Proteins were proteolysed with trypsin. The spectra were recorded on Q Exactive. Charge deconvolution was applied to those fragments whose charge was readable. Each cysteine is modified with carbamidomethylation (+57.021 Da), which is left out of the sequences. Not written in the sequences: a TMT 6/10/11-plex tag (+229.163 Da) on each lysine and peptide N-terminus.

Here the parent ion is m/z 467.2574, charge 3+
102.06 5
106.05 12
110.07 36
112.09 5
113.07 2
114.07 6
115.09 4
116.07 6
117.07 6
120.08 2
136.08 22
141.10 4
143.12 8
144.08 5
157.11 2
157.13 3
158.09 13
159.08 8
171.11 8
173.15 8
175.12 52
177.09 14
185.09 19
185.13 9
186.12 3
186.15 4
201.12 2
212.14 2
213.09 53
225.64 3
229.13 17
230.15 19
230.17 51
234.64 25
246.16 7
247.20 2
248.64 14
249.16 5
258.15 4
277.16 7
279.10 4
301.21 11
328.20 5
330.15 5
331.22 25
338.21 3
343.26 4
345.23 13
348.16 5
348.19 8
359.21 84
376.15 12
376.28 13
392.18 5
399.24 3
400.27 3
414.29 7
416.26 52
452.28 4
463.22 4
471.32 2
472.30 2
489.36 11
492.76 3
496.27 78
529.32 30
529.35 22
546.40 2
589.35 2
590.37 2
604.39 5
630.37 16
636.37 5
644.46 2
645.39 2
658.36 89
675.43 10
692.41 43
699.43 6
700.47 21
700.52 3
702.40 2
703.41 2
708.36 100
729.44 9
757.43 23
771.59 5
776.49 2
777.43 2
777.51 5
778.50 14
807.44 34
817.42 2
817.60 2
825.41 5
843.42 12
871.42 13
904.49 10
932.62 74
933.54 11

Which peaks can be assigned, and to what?
ion	m/z
y1 +R	175.12
y2 +A	246.16
y3 +V	345.23
y4 +A	416.26
y5 +L	529.35
y6 +Y	692.41
y7 +D	807.44
y8 +P	904.49
b1 +E	359.21
b2 +H	496.27
b2++	248.64
b4 +PD	708.36
b5 +Y	871.42
b6++ +L	492.76
y1-H2O	157.11
y1-NH3	158.09
y2-NH3	229.13
y3-NH3	328.20
y4-NH3	399.24
a1	331.22
a5	843.42
int(AV-CO)	143.12
int(LA-CO)	157.13
int(AV)	171.11
int(PD-CO)	185.09
int(LA)	185.13
int(PD)	213.09
int(YL-CO)	249.16
int(YL)	277.16
int(DY)	279.10
int(YLA)	348.19
int(PDY)	376.15
int(DYL)	392.18
int(DYLA)	463.22
imm E	102.06
imm H	110.07
imm R-NH3	112.09
imm Y	136.08
intact tag	230.17

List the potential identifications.
#1 EHPDYLAVAR, 99%

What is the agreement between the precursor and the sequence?
Since the calculated m/z is 467.2559, the error works out to +3.2 ppm.

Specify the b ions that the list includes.
b1, b2, b4, b5 and b6.

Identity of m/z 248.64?
That's b2++ at m/z 248.64, in other words the first 2 residues (EH), charge 2+.

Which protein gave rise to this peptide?
ABC-type transporter, periplasmic component: NitT family (H16_A0359, Q0KER1), residues 376 to 385.